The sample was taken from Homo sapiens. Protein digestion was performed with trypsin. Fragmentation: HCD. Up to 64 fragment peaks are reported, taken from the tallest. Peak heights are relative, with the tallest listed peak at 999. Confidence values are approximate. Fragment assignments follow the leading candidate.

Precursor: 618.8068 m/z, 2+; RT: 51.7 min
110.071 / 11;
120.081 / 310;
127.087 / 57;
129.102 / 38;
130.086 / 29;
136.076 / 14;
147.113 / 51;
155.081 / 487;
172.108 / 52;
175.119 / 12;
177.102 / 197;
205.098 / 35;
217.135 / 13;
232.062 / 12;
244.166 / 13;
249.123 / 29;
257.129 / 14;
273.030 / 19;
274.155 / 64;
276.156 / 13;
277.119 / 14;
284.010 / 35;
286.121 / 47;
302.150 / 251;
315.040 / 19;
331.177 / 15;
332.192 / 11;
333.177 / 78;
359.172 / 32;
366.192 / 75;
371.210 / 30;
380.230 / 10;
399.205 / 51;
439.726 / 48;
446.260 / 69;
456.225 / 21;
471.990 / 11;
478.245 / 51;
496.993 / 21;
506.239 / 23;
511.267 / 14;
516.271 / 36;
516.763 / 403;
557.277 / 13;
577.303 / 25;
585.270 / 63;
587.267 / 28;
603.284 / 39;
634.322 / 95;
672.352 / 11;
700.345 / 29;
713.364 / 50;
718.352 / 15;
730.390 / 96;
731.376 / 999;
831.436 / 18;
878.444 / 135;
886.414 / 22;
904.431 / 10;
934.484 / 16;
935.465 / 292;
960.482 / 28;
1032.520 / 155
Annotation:
147.11,y1 +K
276.16,y2 +Q(deam)
333.18,y3 +G
446.26,y4 +L
577.30,y5 +M
634.32,y6 +G
731.38,y7 +P
366.19,y7^2
878.44,y8 +F
439.73,y8^2
935.47,y9 +G
1032.52,y10 +P
516.76,y10^2
205.10,b2 +GF
302.15,b3 +P
359.17,b4 +G
506.24,b5 +F
904.43,b9
129.10,y1-H2O
130.09,y1-NH3
177.10,a2
274.16,a3
331.18,a4
478.25,a5
127.09,internal-PG-CO
155.08,internal-PG
286.12,internal-PGM
399.21,internal-PGFP
456.23,internal-PGFPG
585.27,internal-PGMLGQ(deam)
587.27,internal-PGFPGM
120.08,imm. F
Peptide: GFPGFPGMLGQ(deam)K
Confidence: 0.99
Lower-ranked matches: -
Modified residues: deamidation on Q11
Calculated mass: 1235.6009 Da
Precursor mass error: -1.5 ppm
Bond coverage: 10 of 11
Protein match: Acetylcholinesterase collagenic tail peptide (COLQ, Q9Y215)
Species: Homo sapiens